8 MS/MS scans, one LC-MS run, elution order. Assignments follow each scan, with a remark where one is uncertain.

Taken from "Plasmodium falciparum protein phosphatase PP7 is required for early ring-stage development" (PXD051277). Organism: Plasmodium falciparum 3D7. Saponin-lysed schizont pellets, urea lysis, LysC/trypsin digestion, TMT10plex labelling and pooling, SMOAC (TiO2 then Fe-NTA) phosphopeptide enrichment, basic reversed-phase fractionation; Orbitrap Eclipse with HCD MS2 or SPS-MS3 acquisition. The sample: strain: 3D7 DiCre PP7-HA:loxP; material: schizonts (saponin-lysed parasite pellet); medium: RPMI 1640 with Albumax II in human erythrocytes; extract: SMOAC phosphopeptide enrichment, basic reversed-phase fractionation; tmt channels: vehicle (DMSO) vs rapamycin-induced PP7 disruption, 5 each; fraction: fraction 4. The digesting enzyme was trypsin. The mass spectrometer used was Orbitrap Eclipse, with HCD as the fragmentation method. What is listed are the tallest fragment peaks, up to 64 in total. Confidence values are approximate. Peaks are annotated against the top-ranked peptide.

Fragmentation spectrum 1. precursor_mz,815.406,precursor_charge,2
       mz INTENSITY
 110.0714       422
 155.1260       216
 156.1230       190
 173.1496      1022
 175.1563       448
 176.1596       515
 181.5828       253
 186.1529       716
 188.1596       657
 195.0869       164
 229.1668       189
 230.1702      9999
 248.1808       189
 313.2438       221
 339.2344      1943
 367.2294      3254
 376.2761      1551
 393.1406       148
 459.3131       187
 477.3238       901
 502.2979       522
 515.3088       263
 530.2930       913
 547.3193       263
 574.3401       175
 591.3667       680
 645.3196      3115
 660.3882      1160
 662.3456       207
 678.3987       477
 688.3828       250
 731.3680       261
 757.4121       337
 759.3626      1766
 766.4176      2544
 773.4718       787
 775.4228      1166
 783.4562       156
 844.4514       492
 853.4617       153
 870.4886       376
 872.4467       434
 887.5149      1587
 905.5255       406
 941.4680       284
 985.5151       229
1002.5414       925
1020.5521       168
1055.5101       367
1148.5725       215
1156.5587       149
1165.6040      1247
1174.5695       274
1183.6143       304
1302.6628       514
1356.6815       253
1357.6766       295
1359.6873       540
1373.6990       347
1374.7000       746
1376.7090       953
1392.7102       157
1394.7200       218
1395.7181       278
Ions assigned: 376.2761 -> y1+ +K(tmt) | 477.3238 -> y2+ +T | 591.3667 -> y3+ +N | 678.3987 -> y4+ +S | 905.5255 -> y6+ +NI | 1020.5521 -> y7+ +N(deam) | 367.2294 -> b1+ +(tmt)-H | 459.3131 -> y2-H2O+ | 574.3401 -> y3-NH3+ | 660.3882 -> y4-H2O+ | 773.4718 -> y5-H2O+ | 887.5149 -> y6-H2O+ | 1002.5414 -> y7-H2O+ | 339.2344 -> a1+ | 766.4176 -> p-H3PO4++ | 110.0714 -> immonium H | 230.1702 -> whole tag
First choice: (tmt)-HY(ph)N(deam)NISNTK(tmt) (prob. 75%)

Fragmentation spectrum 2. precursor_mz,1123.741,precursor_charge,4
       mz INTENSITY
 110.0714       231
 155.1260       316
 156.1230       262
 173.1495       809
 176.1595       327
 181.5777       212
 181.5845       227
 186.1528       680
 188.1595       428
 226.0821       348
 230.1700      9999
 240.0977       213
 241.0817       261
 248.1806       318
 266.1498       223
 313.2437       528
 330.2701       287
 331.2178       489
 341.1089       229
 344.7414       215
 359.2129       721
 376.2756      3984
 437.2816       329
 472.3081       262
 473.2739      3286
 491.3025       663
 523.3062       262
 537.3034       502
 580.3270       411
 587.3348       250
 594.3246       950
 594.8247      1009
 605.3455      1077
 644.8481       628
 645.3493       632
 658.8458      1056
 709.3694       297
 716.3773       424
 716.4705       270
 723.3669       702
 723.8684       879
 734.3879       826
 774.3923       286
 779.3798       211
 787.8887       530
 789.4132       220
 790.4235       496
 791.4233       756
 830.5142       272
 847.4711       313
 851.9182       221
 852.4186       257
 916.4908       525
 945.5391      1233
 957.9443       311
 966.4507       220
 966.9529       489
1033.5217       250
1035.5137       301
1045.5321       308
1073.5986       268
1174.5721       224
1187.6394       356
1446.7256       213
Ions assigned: 376.2756 -> y1+ +K(tmt) | 491.3025 -> y2+ +D | 605.3455 -> y3+ +N | 734.3879 -> y4+ +E | 847.4711 -> y5+ +I | 359.2129 -> b1+ +(tmt)-E | 716.4705 -> b2+ +K(tmt) | 830.5142 -> b3+ +N | 945.5391 -> b4+ +D | 473.2739 -> b4++ | 1073.5986 -> b5+ +Q | 537.3034 -> b5++ | 1187.6394 -> b6+ +N | 594.3246 -> b6++ | 658.8458 -> b7++ +E | 723.3669 -> b8++ +E | 787.8887 -> b9++ +E | 851.9182 -> b10++ +Q | 966.4507 -> b12++ +ND | 587.3348 -> y3-H2O+ | 716.3773 -> y4-H2O+ | 916.4908 -> y6-H3PO4+ | 1045.5321 -> y7-H3PO4+ | 1174.5721 -> y8-H3PO4+ | 779.3798 -> b9-NH3++ | 957.9443 -> b12-NH3++ | 331.2178 -> a1+ | 472.3081 -> internal K(tmt)N | 230.1700 -> whole tag | 594.8247 -> b6++ isotope | 723.8684 -> b8++ isotope | 852.4186 -> b10++ isotope | 966.9529 -> b12++ isotope
First choice: (tmt)-EK(tmt)NDQNEEEQNDEPT(ph)NK(tmt)NS(ph)EEES(ph)IENDK(tmt) (prob. 90%)
Formula: C162[13C]16H286N43[15N]4O81P3
Source protein: Uncharacterized protein (PF3D7_0530000, Q8I3G7)
Protein positions: 70-97
Species: Plasmodium falciparum
Residues the ladder does not order: N11-D12, E13-S23

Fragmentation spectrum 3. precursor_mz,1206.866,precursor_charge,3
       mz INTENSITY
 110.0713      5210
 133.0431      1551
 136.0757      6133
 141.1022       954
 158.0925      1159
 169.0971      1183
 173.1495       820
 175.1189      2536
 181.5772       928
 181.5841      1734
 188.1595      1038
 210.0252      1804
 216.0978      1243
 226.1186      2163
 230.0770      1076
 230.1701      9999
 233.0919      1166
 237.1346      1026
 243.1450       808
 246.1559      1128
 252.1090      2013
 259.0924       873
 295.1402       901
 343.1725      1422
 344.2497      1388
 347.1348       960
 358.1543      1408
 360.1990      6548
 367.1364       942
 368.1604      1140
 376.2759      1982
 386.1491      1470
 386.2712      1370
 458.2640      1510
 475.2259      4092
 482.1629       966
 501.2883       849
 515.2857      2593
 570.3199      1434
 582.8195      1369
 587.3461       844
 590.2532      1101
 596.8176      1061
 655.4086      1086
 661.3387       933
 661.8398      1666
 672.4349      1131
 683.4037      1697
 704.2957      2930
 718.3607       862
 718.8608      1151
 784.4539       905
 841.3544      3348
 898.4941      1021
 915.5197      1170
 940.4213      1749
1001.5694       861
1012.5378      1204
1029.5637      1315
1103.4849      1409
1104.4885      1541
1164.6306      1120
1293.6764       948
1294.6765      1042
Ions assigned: 175.1189 -> y1+ +R | 246.1559 -> y2+ +A | 360.1990 -> y3+ +N | 475.2259 -> y4+ +D | 590.2532 -> y5+ +D | 704.2957 -> y6+ +N | 841.3544 -> y7+ +H | 940.4213 -> y8+ +V | 1103.4849 -> y9+ +Y | 386.2712 -> b1+ +(tmt)-R | 587.3461 -> b3+ +NS | 915.5197 -> b6+ +LTN | 458.2640 -> b6++ | 1029.5637 -> b7+ +N | 515.2857 -> b7++ | 596.8176 -> b8++ +Y | 661.3387 -> b9++ +E | 718.3607 -> b10++ +N | 158.0925 -> y1-NH3+ | 343.1725 -> y3-NH3+ | 570.3199 -> b3-NH3+ | 683.4037 -> b4-NH3+ | 784.4539 -> b5-NH3+ | 898.4941 -> b6-NH3+ | 1012.5378 -> b7-NH3+ | 1001.5694 -> a7+ | 216.0978 -> internal TN | 230.0770 -> internal ND | 237.1346 -> internal VH | 252.1090 -> internal HN | 259.0924 -> internal EE | 367.1364 -> internal HND | 482.1629 -> internal HNDD | 110.0713 -> immonium H | 136.0757 -> immonium Y | 230.1701 -> whole tag | 661.8398 -> b9++ isotope | 718.8608 -> b10++ isotope | 1104.4885 -> y9+ isotope
First choice: (tmt)-RNSLTNNYENTNYS(ph)YEEIYVHNDDNAR at M+1 (prob. 40%); (tmt)-RNSLTNNYENT(ph)NYSYEEIYVHNDDNAR at M+1 (prob. 25%); (tmt)-RNSLTNNYENTNYSY(ph)EEIYVHNDDNAR at M+1 (prob. 15%); (tmt)-RNSLTNNYENTNY(ph)SYEEIYVHNDDNAR at M+1 (prob. 15%)
The site of the modification is ambiguous.
Source protein: Peptidase, putative (PF3D7_0321500, O97289)
Protein positions: 458-484
Species: Plasmodium falciparum

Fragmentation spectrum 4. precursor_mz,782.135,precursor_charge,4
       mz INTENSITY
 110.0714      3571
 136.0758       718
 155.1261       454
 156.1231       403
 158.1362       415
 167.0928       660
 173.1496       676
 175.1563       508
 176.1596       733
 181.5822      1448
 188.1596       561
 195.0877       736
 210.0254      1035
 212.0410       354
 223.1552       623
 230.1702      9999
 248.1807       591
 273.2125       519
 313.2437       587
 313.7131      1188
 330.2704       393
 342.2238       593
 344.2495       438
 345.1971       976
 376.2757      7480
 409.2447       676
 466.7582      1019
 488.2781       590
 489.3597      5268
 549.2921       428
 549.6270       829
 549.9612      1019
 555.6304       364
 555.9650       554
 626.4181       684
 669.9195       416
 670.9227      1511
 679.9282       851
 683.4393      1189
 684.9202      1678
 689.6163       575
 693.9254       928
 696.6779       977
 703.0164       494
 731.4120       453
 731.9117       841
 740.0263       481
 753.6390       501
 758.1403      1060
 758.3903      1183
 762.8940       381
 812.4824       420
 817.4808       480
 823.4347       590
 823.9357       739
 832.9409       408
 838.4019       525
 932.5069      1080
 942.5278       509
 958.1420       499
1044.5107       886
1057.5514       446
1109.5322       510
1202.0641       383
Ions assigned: 376.2757 -> y1+ +K(tmt) | 489.3597 -> y2+ +I | 626.4181 -> y3+ +H | 313.7131 -> y3++ | 683.4393 -> y4+ +G | 342.2238 -> y4++ | 812.4824 -> y5+ +E | 345.1971 -> b1+ +(tmt)-D | 817.4808 -> b3+ +K(tmt)D | 409.2447 -> b3++ | 932.5069 -> b4+ +N(deam) | 466.7582 -> b4++ | 731.4120 -> b7++ +GK(tmt)D | 823.4347 -> b9-H3PO4++ | 110.0714 -> immonium H | 136.0758 -> immonium Y | 230.1702 -> whole tag | 823.9357 -> b9-H3PO4++ isotope
First choice: (tmt)-DK(tmt)DN(deam)GK(tmt)DS(ph)DYYDEEGHIK(tmt) (prob. 85%)
Formula: C121[13C]16H210N27[15N]4O49P
Source protein: Histone deacetylase complex subunit SAP18, putative (PF3D7_0711400, Q8IBX6)
Protein positions: 333-350
Species: Plasmodium falciparum
Residues the ladder does not order: K2-D3, G5-D7, S8-E13

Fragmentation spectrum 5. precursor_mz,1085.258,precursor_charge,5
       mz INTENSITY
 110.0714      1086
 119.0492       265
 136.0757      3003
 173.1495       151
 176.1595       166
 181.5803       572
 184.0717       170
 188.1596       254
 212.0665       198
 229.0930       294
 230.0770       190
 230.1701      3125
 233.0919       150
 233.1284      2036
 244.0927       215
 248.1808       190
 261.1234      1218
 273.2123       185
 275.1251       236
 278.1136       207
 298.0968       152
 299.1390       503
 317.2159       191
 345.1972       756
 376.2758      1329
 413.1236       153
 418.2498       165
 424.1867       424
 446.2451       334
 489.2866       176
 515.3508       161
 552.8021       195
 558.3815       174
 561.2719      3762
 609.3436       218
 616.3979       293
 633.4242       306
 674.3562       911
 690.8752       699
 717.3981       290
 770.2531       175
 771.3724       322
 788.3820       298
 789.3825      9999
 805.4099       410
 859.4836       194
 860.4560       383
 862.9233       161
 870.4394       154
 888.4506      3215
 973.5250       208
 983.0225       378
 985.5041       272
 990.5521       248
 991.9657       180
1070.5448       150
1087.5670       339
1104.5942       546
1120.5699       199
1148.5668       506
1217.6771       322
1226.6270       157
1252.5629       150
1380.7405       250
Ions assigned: 376.2758 -> y1+ +K(tmt) | 633.4242 -> y3+ +TR | 317.2159 -> y3++ | 990.5521 -> y6+ +NNE | 1104.5942 -> y7+ +N | 552.8021 -> y7++ | 1217.6771 -> y8+ +I | 609.3436 -> y8++ | 1380.7405 -> y9+ +Y | 690.8752 -> y9++ | 805.4099 -> y11++ +ND | 862.9233 -> y12++ +D | 991.9657 -> y14++ +EE | 345.1972 -> b1+ +(tmt)-D | 446.2451 -> b2+ +T | 561.2719 -> b3+ +D | 674.3562 -> b4+ +I | 789.3825 -> b5+ +D | 888.4506 -> b6+ +V | 985.5041 -> b7+ +P | 1148.5668 -> b8+ +Y | 515.3508 -> y2-NH3+ | 616.3979 -> y3-NH3+ | 859.4836 -> y5-NH3+ | 973.5250 -> y6-NH3+ | 1087.5670 -> y7-NH3+ | 771.3724 -> b5-H2O+ | 870.4394 -> b6-H2O+ | 418.2498 -> a2+ | 860.4560 -> a6+ | 1120.5699 -> a8+ | 229.0930 -> internal NN | 230.0770 -> internal DN | 233.1284 -> internal PY-CO | 244.0927 -> internal NE | 261.1234 -> internal PY | 275.1251 -> internal HH | 278.1136 -> internal YN | 298.0968 -> internal HC(cam) | 413.1236 -> internal HC(cam)D | 424.1867 -> internal PYY | 110.0714 -> immonium H | 136.0757 -> immonium Y | 230.1701 -> whole tag
First choice: (tmt)-DTDIDVPYYYNNNS(ph)NNGTHHC(cam)DNENYEEDNDYINNNETRK(tmt) at M+1 (prob. 30%); (tmt)-DTDIDVPYYYNNNSNNGT(ph)HHC(cam)DNENYEEDNDYINNNETRK(tmt) at M+1 (prob. 20%); (tmt)-DTDIDVPYYY(ph)NNNSNNGTHHC(cam)DNENYEEDNDYINNNETRK(tmt) at M+1 (prob. 10%); (tmt)-DTDIDVPYY(ph)YNNNSNNGTHHC(cam)DNENYEEDNDYINNNETRK(tmt) at M+1 (prob. 10%)
The site of the modification is ambiguous.

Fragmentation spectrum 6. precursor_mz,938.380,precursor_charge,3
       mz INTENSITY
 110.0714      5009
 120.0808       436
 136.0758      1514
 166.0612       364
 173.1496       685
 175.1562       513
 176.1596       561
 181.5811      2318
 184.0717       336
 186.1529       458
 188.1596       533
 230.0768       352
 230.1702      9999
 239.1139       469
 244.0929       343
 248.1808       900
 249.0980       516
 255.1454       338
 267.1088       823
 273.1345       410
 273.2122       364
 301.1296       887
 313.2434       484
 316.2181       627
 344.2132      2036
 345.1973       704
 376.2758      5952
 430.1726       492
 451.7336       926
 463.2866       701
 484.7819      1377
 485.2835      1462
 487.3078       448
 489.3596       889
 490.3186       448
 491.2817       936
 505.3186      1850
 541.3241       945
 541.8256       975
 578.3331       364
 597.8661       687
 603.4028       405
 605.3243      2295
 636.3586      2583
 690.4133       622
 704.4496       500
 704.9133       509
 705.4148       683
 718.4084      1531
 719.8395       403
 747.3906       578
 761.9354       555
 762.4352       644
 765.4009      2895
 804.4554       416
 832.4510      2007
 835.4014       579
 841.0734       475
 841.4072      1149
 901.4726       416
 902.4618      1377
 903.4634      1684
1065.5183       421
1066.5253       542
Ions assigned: 376.2758 -> y1+ +K(tmt) | 505.3186 -> y2+ +E | 636.3586 -> y3+ +M | 765.4009 -> y4+ +E | 902.4618 -> y5+ +H | 451.7336 -> y5++ | 1065.5183 -> y6+ +Y | 344.2132 -> b1+ +(tmt)-N | 491.2817 -> b2+ +F | 605.3243 -> b3+ +N | 718.4084 -> b4+ +L | 832.4510 -> b5+ +N | 487.3078 -> y2-H2O+ | 747.3906 -> y4-H2O+ | 901.4726 -> b6-H3PO4+ | 316.2181 -> a1+ | 463.2866 -> a2+ | 690.4133 -> a4+ | 804.4554 -> a5+ | 239.1139 -> internal HE-CO | 244.0929 -> internal NE | 249.0980 -> internal HE-H2O | 267.1088 -> internal HE | 273.1345 -> internal YH-CO | 301.1296 -> internal YH | 430.1726 -> internal EYH | 110.0714 -> immonium H | 120.0808 -> immonium F | 136.0758 -> immonium Y | 230.1702 -> whole tag | 1066.5253 -> y6+ isotope
First choice: (tmt)-NFNLNS(ph)S(ph)TGT(ph)NEYHEMEK(tmt) (prob. 30%); (tmt)-NFNLNS(ph)S(ph)T(ph)GTNEYHEMEK(tmt) (prob. 30%); (tmt)-NFNLNS(ph)ST(ph)GT(ph)NEYHEMEK(tmt) (prob. 20%); (tmt)-NFNLNSS(ph)T(ph)GT(ph)NEYHEMEK(tmt) (prob. 10%)
The site of the modification is ambiguous.
Source protein: Protein FAM33A (PF3D7_0307500, O97253)
Protein positions: 164-181
Species: Plasmodium falciparum

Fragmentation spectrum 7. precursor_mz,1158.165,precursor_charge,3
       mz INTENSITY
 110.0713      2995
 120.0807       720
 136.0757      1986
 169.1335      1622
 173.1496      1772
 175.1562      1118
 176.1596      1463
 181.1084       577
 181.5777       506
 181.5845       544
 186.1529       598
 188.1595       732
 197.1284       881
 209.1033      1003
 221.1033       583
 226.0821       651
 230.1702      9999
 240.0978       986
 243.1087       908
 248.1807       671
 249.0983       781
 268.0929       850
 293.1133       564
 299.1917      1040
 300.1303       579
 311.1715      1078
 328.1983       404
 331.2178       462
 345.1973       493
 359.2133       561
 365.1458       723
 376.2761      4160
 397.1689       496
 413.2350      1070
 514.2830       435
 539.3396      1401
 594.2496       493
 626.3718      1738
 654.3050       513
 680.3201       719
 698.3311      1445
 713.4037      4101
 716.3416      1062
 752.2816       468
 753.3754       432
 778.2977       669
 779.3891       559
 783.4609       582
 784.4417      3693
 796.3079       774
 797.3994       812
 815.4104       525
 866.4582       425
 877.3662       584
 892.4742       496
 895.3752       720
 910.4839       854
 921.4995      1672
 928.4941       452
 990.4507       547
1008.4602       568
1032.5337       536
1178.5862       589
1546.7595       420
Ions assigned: 376.2761 -> y1+ +K(tmt) | 539.3396 -> y2+ +Y | 626.3718 -> y3+ +S | 713.4037 -> y4+ +S | 784.4417 -> y5+ +A | 921.4995 -> y6+ +H | 397.1689 -> b1+ +(tmt)-S(ph) | 1032.5337 -> y7-NH3+ | 413.2350 -> b2-H3PO4+ | 514.2830 -> b3-H3PO4+ | 594.2496 -> b3-H2O+ | 716.3416 -> b5-H3PO4+ | 796.3079 -> b5-H2O+ | 815.4104 -> b6-H3PO4+ | 895.3752 -> b6-H2O+ | 928.4941 -> b7-H3PO4+ | 1008.4602 -> b7-H2O+ | 169.1335 -> internal PV-CO | 181.1084 -> internal HA-CO | 197.1284 -> internal PV | 209.1033 -> internal HA | 243.1087 -> internal NQ | 293.1133 -> internal YE | 300.1303 -> internal NQG | 311.1715 -> internal PVN | 110.0713 -> immonium H | 120.0807 -> immonium F | 136.0757 -> immonium Y | 230.1702 -> whole tag
First choice: (tmt)-S(ph)NTSDVLS(ph)S(ph)EPVNQGFYEQHASSYK(tmt) (prob. 45%); (tmt)-S(ph)NTSDVLS(ph)SEPVNQGFY(ph)EQHASSYK(tmt) (prob. 25%); (tmt)-S(ph)NTSDVLSS(ph)EPVNQGFY(ph)EQHASSYK(tmt) (prob. 20%)
The site of the modification is ambiguous.
Source protein: Probable ATP-dependent 6-phosphofructokinase (PF3D7_0915400, Q8I2Z8)
Protein positions: 749-773
Species: Plasmodium falciparum

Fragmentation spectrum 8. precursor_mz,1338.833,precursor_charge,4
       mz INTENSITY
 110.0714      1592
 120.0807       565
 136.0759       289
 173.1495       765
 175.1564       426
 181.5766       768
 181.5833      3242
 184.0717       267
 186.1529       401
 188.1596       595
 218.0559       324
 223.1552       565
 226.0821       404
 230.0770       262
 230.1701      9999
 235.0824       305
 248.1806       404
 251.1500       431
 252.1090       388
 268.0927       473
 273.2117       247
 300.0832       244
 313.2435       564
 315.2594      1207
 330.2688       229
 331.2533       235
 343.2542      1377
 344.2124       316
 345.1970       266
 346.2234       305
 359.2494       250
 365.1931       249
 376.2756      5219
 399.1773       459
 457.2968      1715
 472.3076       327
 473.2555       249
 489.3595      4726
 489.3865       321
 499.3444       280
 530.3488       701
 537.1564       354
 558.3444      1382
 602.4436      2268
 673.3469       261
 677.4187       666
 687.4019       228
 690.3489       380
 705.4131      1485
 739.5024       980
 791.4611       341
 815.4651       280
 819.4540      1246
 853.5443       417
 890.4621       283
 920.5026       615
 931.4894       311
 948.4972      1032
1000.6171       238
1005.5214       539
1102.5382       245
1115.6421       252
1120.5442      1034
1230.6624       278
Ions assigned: 376.2756 -> y1+ +K(tmt) | 489.3595 -> y2+ +I | 602.4436 -> y3+ +L | 739.5024 -> y4+ +H | 853.5443 -> y5+ +N | 1000.6171 -> y6+ +F | 1115.6421 -> y7+ +D | 1230.6624 -> y8+ +D | 673.3469 -> y9++ +D | 343.2542 -> b1+ +(tmt)-I | 457.2968 -> b2+ +N | 558.3444 -> b3+ +T | 705.4131 -> b4+ +F | 819.4540 -> b5+ +N | 948.4972 -> b6+ +E | 1005.5214 -> b7+ +G | 1120.5442 -> b8+ +D | 359.2494 -> y1-NH3+ | 687.4019 -> b4-H2O+ | 1102.5382 -> b8-H2O+ | 315.2594 -> a1+ | 530.3488 -> a3+ | 677.4187 -> a4+ | 791.4611 -> a5+ | 920.5026 -> a6+ | 223.1552 -> internal HL-CO | 230.0770 -> internal DN | 251.1500 -> internal HL | 252.1090 -> internal NH | 365.1931 -> internal NHL | 399.1773 -> internal FNH | 472.3076 -> internal NK(tmt) | 110.0714 -> immonium H | 120.0807 -> immonium F | 230.1701 -> whole tag
First choice: (tmt)-INTFNEGDTS(ph)DDGDNQINDINK(tmt)LS(ph)DNNES(ph)EDDDFNHLIK(tmt) (prob. 25%); (tmt)-INTFNEGDT(ph)S(ph)DDGDNQINDINK(tmt)LS(ph)DNNESEDDDFNHLIK(tmt) (prob. 25%); (tmt)-INTFNEGDT(ph)S(ph)DDGDNQINDINK(tmt)LSDNNES(ph)EDDDFNHLIK(tmt) (prob. 20%); (tmt)-INTFNEGDT(ph)SDDGDNQINDINK(tmt)LS(ph)DNNES(ph)EDDDFNHLIK(tmt) (prob. 15%)
The site of the modification is ambiguous.
Source protein: Cleavage and polyadenylation specificity factor subunit 2 (PF3D7_0819000, Q8IB25)
Protein positions: 649-687
Species: Plasmodium falciparum